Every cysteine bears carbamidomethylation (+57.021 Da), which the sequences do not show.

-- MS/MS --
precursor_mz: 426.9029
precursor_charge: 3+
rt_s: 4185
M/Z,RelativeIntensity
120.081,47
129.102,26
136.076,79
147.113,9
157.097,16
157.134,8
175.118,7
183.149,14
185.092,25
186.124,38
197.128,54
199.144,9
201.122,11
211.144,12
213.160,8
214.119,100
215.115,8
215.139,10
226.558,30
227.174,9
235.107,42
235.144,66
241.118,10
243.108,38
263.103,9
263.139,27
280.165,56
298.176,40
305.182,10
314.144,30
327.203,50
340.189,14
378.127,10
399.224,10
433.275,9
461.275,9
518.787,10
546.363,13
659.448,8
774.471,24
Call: ELDFDLLKGTK 0.90
Modified residues: none
Calculated monoisotopic mass: 1277.6867 Da
Matched intensity: 17%
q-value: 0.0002
Protein: Phosphoribosylformylglycinamidine cyclo-ligase (Ferpe_1969, H9UES4)
Position in protein: 219-229
Taxon: Fervidobacterium pennivorans
Order not shown by the fragments: E1-L2, G9-T10
Peak labels: Imm-F (120.081); y1-H2O (129.102); y1 (147.113); a2 (215.139); y3 (305.182); y4 (433.275); y8²⁺ (461.275); y9²⁺ (518.787); y5 (546.363); y6 (659.448); y7 (774.471)

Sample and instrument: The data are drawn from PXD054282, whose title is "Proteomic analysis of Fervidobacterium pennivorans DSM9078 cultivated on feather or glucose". The material is from Fervidobacterium pennivorans DSM 9078. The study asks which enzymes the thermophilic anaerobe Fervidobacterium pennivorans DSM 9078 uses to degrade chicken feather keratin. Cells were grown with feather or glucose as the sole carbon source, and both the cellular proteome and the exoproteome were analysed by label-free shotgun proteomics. Conditions of this sample: strain: DSM 9078; genome: CP003260. Protease used: trypsin. Source instrument: Orbitrap Exploris 480.